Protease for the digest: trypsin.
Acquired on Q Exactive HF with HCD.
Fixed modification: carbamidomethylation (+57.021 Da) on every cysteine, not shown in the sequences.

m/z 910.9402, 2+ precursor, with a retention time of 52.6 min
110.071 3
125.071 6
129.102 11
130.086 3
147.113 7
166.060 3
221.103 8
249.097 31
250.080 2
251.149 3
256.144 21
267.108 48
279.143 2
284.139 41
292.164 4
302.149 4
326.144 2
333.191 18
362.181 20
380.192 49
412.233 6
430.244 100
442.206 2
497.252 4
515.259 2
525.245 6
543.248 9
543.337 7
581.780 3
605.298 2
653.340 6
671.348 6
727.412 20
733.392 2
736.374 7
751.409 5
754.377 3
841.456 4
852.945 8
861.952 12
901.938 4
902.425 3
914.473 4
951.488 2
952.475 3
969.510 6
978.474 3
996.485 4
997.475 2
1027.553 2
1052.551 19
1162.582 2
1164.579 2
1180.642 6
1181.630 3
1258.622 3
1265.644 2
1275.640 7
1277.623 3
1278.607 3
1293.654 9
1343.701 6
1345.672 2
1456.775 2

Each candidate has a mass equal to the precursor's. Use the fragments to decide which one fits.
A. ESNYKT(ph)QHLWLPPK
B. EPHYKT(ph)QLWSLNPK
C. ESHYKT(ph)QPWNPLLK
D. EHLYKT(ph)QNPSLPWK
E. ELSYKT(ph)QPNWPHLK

The answer is EHLYKT(ph)QNPSLPWK, option D. Matches among the b and y ions: 1 for A, 1 for B, 1 for C, 11 for D and 1 for E.

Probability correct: 99%
Matched peaks: imm. H (110.071), y1-H2O (129.102), y1-NH3 (130.086), y1 (147.113), b2-H2O (249.097), internal HL (251.149), internal PW-CO (256.144), b2 (267.108), internal PW (284.139), internal YK (292.164), y2 (333.191), b3-H2O (362.181), b3 (380.192), y3-H2O (412.233), y3 (430.244), a4 (515.259), b4-H2O (525.245), b4 (543.248), b5-H2O (653.340), b5 (671.348), y6 (727.412), b6-H3PO4 (754.377), y7 (841.456), precursor-H3PO4²⁺ (861.952), precursor-H2O²⁺ (901.938), precursor-NH3²⁺ (902.425), y8-NH3 (952.475), y8 (969.510), b8-H3PO4 (996.485), y9-H3PO4 (1052.551), y10-H3PO4 (1180.642), y10 (1278.607), b11-H3PO4 (1293.654), y11-H3PO4 (1343.701), y12-H3PO4 (1456.775)